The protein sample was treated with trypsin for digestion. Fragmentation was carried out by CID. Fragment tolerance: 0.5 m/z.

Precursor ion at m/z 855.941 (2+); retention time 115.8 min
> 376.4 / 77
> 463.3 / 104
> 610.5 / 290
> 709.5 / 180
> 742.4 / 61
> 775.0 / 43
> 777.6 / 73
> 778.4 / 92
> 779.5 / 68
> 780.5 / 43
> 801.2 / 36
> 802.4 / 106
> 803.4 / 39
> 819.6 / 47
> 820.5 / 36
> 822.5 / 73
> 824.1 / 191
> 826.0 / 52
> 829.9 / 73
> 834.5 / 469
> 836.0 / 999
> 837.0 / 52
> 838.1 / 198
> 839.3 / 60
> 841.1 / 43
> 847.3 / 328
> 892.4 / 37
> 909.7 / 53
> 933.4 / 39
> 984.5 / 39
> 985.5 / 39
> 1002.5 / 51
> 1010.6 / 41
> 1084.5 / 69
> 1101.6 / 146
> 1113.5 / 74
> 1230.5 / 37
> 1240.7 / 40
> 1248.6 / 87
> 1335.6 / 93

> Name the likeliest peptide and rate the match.
#1 NLNEDDTSLVFSK(tmt) - almost certain, 99%

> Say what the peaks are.
376.4 y1+ | 463.3 y2+ | 610.5 y3+ | 709.5 y4+ | 742.4 y11++ | 802.4 b7+ | 803.4 b7+ isotope | 822.5 y5+ | 847.3 p-H2O++ | 909.7 y6+ | 984.5 b9-H2O+ | 985.5 b9-NH3+ | 1002.5 b9+ | 1010.6 y7+ | 1084.5 b10-NH3+ | 1101.6 b10+ | 1240.7 y9+ | 1248.6 b11+ | 1335.6 b12+

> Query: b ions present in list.
b7, b9, b10, b11 and b12.

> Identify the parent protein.
Neurolysin, mitochondrial (Nln, Q91YP2), residues 205 to 217.